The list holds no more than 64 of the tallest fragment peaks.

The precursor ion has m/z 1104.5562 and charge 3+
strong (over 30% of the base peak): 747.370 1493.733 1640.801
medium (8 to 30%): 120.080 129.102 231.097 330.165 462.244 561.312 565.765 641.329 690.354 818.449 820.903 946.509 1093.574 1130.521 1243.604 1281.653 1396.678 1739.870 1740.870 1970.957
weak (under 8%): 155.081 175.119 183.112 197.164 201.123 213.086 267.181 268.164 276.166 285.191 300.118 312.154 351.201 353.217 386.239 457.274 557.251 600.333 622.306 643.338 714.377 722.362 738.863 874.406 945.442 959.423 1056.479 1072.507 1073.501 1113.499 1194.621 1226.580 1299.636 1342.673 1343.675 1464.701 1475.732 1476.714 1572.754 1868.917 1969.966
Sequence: (carb)-KLTAGEAC(cam)AQGLVTEVFPDSTFQKEVWTR (99%)
Mods: carbamylation on the N-terminus and carbamidomethylation on C8 | Chemical formula: C146H227N39O47S | Theoretical neutral mass: 3310.6292 Da | Precursor mass error: +5.3 ppm
Peak labels: y12 at 1493.733, y13 at 1640.801, y12^2 at 747.370, b11^2 at 565.765, y10 at 1281.653, y13^2 at 820.903, b11 at 1130.521, y5 at 690.354, y4 at 561.312, b12 at 1243.604, y6 at 818.449, internal-TE at 231.097, internal-VTE at 330.165, y3 at 462.244, y14 iso1 at 1740.870, y11 at 1396.678, y16 iso1 at 1970.957, y10^2 at 641.329, y7 at 946.509, y8 at 1093.574, y14 at 1739.870, Imm-F at 120.080, b10 at 1073.501, b2-H2O at 267.181, y16 at 1969.966, y1 at 175.119, b11-NH3^2 at 557.251, b12-NH3 at 1226.580, b12^2 at 622.306, b2 at 285.191, y12-NH3 at 1476.714, b6 at 643.338, internal-PD at 213.086, internal-VT-H2O at 183.112, y9 at 1194.621, b3 at 386.239, b11-NH3 at 1113.499, internal-VTE-H2O at 312.154, b4 at 457.274, b8 at 874.406, y2 at 276.166, b14^2 at 722.362, b9 at 945.442, internal-PDS at 300.118, y12-NH3^2 at 738.863, b13 iso1 at 1343.675, y22^2 at 1299.636, internal-VT at 201.123, b2-NH3 at 268.164, y12-H2O at 1475.732, y15 at 1868.917, b13 at 1342.673, b15 at 1572.754, b10-NH3 at 1056.479, b7 at 714.377

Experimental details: Material from Homo sapiens was analysed. Experimental condition: clinical group: histologically normal; time: fetal; material: testis; extract: basic reversed-phase peptide fractionation; method: basic reversed-phase fractionation, LTQ Orbitrap Elite; fraction: 28. Proteins were cut into peptides with trypsin. The data were collected using HCD fragmentation.